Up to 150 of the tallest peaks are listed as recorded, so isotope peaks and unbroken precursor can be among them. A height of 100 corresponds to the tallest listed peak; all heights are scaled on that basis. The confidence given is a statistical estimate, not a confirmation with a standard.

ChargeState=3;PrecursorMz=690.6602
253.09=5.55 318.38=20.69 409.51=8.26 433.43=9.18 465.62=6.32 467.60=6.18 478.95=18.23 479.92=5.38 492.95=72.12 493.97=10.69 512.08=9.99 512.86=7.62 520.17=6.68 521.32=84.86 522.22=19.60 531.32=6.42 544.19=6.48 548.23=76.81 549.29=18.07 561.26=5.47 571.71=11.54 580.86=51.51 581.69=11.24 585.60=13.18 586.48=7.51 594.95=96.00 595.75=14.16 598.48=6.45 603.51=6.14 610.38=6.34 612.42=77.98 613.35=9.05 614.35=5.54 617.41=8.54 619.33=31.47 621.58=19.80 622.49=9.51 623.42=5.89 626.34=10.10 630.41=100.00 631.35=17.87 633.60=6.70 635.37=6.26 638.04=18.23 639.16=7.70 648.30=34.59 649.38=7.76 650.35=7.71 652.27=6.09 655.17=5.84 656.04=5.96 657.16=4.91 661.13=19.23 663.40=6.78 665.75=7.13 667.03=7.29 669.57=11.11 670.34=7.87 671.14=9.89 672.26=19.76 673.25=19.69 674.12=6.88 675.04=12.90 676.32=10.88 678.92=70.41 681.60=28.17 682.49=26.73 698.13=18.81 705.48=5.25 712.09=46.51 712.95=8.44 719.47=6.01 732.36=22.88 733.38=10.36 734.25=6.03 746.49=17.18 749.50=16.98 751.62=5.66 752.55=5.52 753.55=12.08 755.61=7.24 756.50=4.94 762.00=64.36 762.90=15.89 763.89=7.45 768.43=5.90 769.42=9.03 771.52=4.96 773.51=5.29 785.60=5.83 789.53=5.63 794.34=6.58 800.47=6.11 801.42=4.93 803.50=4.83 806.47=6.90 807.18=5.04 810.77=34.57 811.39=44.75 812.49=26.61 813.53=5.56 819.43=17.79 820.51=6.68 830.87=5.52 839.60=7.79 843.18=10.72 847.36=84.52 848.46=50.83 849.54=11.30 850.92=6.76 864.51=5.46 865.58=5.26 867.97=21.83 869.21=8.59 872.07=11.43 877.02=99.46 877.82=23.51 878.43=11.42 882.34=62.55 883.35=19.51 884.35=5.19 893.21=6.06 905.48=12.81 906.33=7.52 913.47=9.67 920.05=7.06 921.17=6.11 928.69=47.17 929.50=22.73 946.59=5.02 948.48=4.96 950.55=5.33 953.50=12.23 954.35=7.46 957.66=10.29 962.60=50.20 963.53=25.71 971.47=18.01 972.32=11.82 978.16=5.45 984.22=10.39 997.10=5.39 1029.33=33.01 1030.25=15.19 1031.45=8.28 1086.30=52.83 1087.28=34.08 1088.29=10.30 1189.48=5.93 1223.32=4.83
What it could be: {"RIYDAIDHGFAYSQDGNK": "secure"}
Mods: none
Elemental formula: C91H132N26O30
Mass error: -0.7 ppm
Matched intensity: 52%
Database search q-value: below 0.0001
Precursor neutral mass: 2068.959 Da
Residues the ladder does not order: I2-D4, Q14-D15
Fragment matches: 492.95 is b(8)^2+; 521.32 is b(9)^2+; 548.23 is b(4); 549.29 is b(4) iso1; 561.26 is y(5); 594.95 is b(10)^2+; 612.42 is y(11)^2+; 619.33 is b(5); 630.41 is b(11)^2+; 648.30 is y(6); 649.38 is y(6) iso1; 712.09 is b(12)^2+; 732.36 is b(6); 733.38 is b(6) iso1; 746.49 is b(13)-H2O^2+; 762.00 is y(14)^2+; 811.39 is y(7); 812.49 is y(7) iso1; 847.36 is b(7); 848.46 is b(7) iso1; 867.97 is b(15)-H2O^2+; 877.02 is b(15)^2+; 882.34 is y(8); 883.35 is y(8) iso1; 905.48 is b(16)^2+; 953.50 is b(17)-H2O^2+; 957.66 is y(17)^2+; 962.60 is b(17)^2+; 1029.33 is y(9); 1030.25 is y(9) iso1; 1086.30 is y(10); 1087.28 is y(10) iso1

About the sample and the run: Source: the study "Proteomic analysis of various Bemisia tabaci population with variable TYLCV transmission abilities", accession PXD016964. Organism: Bemisia tabaci. Whole-body proteomes of nine laboratory-reared whitefly populations from two cryptic species (MEAM1 and MED) differing in their ability to transmit Tomato yellow leaf curl virus were compared. The aim was to find insect and bacterial symbiont proteins associated with efficient virus transmission, with three biological and three technical replicates per population. Recorded for this sample: material: whole adult insects; medium: cotton seedlings. Cleaved with trypsin. The instrument in this experiment was LTQ Orbitrap Velos. Fragment m/z values are accurate only to about 0.5.